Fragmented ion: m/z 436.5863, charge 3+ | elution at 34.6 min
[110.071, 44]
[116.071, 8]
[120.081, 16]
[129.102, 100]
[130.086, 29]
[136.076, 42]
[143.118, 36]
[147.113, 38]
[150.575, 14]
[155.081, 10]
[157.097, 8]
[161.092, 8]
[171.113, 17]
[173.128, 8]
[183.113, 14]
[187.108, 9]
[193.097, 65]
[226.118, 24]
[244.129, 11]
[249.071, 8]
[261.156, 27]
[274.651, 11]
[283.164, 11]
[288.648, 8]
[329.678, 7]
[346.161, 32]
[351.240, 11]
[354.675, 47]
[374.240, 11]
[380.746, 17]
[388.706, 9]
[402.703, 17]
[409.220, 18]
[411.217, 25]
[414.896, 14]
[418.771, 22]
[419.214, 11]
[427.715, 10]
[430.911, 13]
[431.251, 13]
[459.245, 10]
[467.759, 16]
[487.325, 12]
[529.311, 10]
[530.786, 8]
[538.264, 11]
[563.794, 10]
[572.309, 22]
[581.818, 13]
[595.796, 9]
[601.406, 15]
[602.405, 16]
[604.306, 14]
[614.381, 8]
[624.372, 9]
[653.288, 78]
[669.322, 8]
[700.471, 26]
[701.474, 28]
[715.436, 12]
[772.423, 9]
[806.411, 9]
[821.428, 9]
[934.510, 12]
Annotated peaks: 147.113 is y_1 +K, 261.156 is y_2 +N, 374.240 is y_3 +I, 487.325 is y_4 +L, 715.436 is y_6 +DL, 354.675 is b_6++, 821.428 is b_7 +L, 411.217 is b_7++, 934.510 is b_8 +L, 467.759 is b_8++, 129.102 is y_1-H2O, 130.086 is y_1-NH3, 244.129 is y_2-NH3, 581.818 is y_10-NH3++, 120.081 is b_2-H2O++, 288.648 is b_5-NH3++, 346.161 is b_6-NH3++, 402.703 is b_7-NH3++, 459.245 is b_8-NH3++, 430.911 is precursor-NH3+++, 110.071 is imm. H
Interpretation: KQQAHDLLINK, very high, 99%
Modifications: none; Formula: C57H98N18O17; Calculated mass: 1306.7357 Da; Share of listed intensity explained: 41%; Cleavages seen: 6 of 10; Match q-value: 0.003; Precursor neutral mass: 1306.737 Da

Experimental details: Derived from Homo sapiens. Conditions of this sample: extract: HLA-I bound peptides (immunoprecipitation). Note that the peptides were measured with no protease digestion. The spectra come from Orbitrap Fusion Lumos, and fragmentation was by HCD.